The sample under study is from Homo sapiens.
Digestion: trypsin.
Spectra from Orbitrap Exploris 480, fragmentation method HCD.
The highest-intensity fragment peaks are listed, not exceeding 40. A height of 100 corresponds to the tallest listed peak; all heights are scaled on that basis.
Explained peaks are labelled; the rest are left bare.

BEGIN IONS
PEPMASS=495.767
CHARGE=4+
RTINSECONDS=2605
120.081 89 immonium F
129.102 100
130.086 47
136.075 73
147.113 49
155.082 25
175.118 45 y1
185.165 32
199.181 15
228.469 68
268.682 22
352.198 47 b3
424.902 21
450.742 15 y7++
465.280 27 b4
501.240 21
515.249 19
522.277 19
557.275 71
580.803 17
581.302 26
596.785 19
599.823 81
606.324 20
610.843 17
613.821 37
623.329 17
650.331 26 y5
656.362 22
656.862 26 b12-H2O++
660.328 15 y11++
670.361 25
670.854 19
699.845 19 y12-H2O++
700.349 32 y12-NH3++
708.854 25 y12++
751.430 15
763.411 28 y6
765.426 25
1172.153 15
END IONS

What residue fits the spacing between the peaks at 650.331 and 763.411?
The gap comes to 113.080. The residue that fits is leucine or isoleucine (L/I), residue mass 113.084.

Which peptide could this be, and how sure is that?
ITHLVPGTFNHLESMKR [near certain]